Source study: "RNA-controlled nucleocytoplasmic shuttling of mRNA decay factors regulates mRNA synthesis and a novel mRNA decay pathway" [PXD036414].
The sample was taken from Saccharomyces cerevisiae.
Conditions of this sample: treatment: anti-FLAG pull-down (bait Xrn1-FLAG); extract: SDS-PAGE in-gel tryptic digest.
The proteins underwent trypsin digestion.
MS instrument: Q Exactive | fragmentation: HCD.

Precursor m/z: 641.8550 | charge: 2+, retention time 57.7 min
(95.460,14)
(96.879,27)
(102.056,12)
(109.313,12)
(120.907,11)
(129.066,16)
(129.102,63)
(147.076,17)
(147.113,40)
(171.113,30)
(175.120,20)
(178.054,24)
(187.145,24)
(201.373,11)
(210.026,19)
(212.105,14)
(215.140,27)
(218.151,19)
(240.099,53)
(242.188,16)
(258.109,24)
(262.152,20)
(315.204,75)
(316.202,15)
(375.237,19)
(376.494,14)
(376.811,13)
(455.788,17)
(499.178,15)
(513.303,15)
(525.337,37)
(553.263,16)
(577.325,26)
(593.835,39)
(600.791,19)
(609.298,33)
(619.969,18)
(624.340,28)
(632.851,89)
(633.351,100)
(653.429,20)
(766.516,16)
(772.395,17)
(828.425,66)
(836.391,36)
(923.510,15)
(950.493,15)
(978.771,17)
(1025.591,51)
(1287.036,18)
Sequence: EQDGSLKPLPAK
Confidence: 99%
Runners-up: -
Modifications: none
Calculated monoisotopic mass: 1281.6929 Da
Mass error: +2.0 ppm
Matched intensity: 51%
Backbone bonds with an ion: 9 of 11
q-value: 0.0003
Taxon: Saccharomyces cerevisiae
Measured neutral mass: 1281.695 Da
What each peak is: p-NH3++ (633.351) | p-H2O++ (632.851) | y3 (315.204) | y1-H2O (129.102) | b2-H2O (240.099) | y10 (1025.591) | y1 (147.113) | y5 (525.337) | y11++ (577.325) | b2 (258.109) | y6 (653.429) | y2 (218.151) | y9++ (455.788) | LK internal (242.188) | y7 (766.516) | b9-H2O (950.493) | b5-H2O (499.178) | y10++ (513.303) | a1 (102.056)